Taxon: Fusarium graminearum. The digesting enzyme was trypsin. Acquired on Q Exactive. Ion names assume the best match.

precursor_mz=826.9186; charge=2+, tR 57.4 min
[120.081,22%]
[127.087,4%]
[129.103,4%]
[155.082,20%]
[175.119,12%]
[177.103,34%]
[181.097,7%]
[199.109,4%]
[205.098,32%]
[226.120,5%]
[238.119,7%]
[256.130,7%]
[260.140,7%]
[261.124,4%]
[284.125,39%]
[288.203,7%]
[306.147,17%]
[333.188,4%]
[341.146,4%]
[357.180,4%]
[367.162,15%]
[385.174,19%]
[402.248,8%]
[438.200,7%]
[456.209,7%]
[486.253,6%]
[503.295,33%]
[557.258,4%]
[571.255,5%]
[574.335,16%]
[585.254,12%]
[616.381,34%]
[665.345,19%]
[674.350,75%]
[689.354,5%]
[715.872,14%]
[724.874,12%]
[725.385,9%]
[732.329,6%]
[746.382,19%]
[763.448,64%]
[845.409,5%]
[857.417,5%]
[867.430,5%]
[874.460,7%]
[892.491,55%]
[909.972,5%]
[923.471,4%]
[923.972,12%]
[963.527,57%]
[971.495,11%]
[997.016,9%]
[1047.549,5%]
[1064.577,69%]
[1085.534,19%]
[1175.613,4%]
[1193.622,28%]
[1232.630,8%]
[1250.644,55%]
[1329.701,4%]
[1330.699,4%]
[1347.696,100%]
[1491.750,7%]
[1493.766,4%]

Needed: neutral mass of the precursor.
1651.823 Da, obtained as 2 × (m/z − 1.00728).

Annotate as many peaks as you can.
{"y1": 175.119, "y2": 288.203, "y3": 402.248, "y4": 503.295, "y5": 616.381, "y6": 763.448, "y7": 892.491, "y8": 963.527, "y9": 1064.577, "y10": 1193.622, "y11": 1250.644, "y12": 1347.696, "y12^2": 674.350, "y13^2": 724.874, "b2": 205.098, "b3": 306.147, "y9-NH3": 1047.549, "y10-H2O": 1175.613, "y11-H2O": 1232.630, "y12-H2O^2": 665.345, "y13-H2O^2": 715.872, "b6-H2O": 571.255, "a2": 177.103, "int. PG-CO": 127.087, "int. PG": 155.082, "int. TP-H2O": 181.097, "int. TP": 199.109, "int. TPG-H2O": 238.119, "int. TPG": 256.130, "int. PGE": 284.125, "int. TPGE": 385.174, "int. PGETA": 456.209, "int. PGETAE": 585.254, "imm(F)": 120.081}

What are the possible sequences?
GFTPGETAEFLTNLR [99%]